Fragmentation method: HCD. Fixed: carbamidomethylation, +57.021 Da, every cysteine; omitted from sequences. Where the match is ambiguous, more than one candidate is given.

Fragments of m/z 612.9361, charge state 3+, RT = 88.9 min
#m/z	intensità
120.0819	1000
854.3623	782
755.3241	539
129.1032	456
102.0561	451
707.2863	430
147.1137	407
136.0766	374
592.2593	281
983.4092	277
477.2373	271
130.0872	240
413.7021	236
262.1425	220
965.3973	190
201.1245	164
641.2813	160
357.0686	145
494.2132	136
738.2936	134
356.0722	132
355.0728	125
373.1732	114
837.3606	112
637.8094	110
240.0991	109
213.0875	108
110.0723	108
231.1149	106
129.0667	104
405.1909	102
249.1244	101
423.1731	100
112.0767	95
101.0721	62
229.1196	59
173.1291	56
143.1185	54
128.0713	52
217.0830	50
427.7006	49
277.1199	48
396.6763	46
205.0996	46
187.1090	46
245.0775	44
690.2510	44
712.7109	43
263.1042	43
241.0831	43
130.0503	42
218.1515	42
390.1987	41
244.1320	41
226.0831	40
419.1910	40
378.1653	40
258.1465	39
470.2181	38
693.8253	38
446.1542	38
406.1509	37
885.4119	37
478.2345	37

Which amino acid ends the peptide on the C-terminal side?
Lysine, i.e. K.

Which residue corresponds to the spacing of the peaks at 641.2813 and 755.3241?
Spacing 114.0428 -> asparagine (N), residue mass 114.0429.

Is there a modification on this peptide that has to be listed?
The answer is no.

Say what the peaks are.
y1 +K 147.1137, y2 +D 262.1425, y3 +Q 390.1987, y4 +S 477.2373, y5 +D 592.2593, y6 +D 707.2863, y7 +F 854.3623, y8 +E 983.4092, b4 423.1731, b5 +A 494.2132, b6 +F 641.2813, b7 +N 755.3241, b7++ 378.1653, b8++ +V 427.7006, y1-H2O 129.1032, y1-NH3 130.0872, y2-H2O 244.1320, y3-NH3 373.1732, y6-NH3 690.2510, y8-H2O 965.3973, b4-NH3 406.1509, b7-NH3 738.2936, b8-NH3 837.3606, b8-NH3++ 419.1910, int VE-CO 201.1245, int VE 229.1196, int EF-CO 249.1244, int FD 263.1042, int EF 277.1199, int DDSQ 446.1542, int HAFN 470.2181, Imm-Q 101.0721, Imm-E 102.0561, Imm-H 110.0723, Imm-F 120.0819

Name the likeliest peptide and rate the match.
NNGHAFNVEFDDSQDK
Confidence: 99%

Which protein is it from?
Carbonic anhydrase 2 (CA2, P00918), residues 61 to 76.

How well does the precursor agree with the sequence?
The m/z should be 612.9310 in theory, so the error is +8.4 ppm.

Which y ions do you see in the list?
y1, y2, y3, y4, y5, y6, y7 and y8.

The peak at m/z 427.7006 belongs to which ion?
mz=427.7006; ion=b8++; description=the first 8 residues (NNGHAFNV), charge 2+